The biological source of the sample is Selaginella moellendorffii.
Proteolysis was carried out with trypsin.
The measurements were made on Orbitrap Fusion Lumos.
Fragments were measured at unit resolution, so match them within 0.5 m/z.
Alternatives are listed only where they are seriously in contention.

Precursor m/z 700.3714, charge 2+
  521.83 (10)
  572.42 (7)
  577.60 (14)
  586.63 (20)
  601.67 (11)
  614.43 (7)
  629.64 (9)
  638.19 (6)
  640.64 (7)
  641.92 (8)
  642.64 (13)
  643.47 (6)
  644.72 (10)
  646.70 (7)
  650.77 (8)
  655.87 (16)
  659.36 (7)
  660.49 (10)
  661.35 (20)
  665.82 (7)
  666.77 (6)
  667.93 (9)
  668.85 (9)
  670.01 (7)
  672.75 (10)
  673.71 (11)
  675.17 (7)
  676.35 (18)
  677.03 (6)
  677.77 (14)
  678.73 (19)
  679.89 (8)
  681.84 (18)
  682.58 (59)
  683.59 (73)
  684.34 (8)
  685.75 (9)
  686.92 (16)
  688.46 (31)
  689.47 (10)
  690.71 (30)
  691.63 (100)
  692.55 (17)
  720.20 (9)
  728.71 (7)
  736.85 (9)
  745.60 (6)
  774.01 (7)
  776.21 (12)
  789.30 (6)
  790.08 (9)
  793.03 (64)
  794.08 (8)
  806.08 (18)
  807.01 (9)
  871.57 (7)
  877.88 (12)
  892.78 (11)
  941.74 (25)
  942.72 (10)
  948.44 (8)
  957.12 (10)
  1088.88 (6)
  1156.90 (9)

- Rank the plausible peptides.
    VEETPKLEETPK, 0.98

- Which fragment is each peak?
  691.63 (p-H2O(2+)); 521.83 (y9(2+)); 684.34 (b6)

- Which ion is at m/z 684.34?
  The ion b6 gives the peak at m/z 684.34; it corresponds to the first 6 residues (VEETPK), charge 1+.

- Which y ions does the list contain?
  y9.

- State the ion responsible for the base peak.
  The ion at m/z 691.63 is p-H2O(2+), corresponding to the whole peptide after loss of water.

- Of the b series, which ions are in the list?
  b6.